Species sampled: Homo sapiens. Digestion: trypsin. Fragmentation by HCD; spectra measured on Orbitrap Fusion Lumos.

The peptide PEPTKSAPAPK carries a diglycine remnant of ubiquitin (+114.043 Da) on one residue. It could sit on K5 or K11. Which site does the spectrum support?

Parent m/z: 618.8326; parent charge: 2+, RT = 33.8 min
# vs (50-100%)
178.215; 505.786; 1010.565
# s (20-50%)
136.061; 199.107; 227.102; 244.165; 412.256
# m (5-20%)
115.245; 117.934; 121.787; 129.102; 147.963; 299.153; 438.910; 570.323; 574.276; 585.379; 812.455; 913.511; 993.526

Checked against y2 at 244.165, y4 at 412.256 and y6 at 570.323: K5 fits, no fit for K11. Localized to K5: PEPTK(gg)SAPAPK.

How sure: secure
Ions assigned: [(129.102, "y1-H2O"), (199.107, "a2"), (227.102, "b2"), (244.165, "y2"), (412.256, "y4"), (505.786, "y9^2"), (570.323, "y6"), (812.455, "y7"), (913.511, "y8"), (993.526, "y9-NH3"), (1010.565, "y9")]